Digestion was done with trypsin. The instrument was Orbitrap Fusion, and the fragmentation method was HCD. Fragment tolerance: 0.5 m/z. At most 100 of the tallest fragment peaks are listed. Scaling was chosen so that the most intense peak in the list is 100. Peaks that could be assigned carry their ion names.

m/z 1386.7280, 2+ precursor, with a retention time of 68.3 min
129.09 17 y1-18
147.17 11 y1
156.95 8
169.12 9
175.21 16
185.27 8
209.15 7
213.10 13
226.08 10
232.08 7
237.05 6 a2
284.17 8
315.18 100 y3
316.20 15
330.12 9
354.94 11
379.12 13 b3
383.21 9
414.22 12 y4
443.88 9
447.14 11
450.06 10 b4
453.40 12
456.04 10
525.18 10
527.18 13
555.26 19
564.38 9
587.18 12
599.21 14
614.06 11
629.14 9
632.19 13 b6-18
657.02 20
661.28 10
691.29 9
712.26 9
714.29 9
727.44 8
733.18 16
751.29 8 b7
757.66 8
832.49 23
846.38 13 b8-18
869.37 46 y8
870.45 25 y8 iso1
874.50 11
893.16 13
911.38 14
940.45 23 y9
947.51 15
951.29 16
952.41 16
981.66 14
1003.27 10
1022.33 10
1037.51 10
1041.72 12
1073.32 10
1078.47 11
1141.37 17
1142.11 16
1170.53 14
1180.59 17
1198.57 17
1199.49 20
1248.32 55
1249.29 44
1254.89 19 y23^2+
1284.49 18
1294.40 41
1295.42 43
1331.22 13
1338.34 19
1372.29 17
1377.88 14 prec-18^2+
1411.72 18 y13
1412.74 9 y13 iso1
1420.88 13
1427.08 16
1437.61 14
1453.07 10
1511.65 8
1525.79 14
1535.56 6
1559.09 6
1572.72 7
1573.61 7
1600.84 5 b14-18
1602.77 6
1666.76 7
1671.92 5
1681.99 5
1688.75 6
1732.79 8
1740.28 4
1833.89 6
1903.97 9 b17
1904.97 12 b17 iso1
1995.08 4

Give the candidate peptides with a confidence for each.
TYNASITLQQQLKELTAPDENVPAK
Est. probability: 0.99
Runners-up: none in contention

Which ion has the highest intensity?
m/z 315.18 represents y3, namely the last 3 residues (PAK), charge 1+.

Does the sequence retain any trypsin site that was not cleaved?
1 found, after K13.

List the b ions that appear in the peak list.
b3, b4, b7 and b17.

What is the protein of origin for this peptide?
DNA topoisomerase 1 (Top1, Q04750), residues 593 to 617.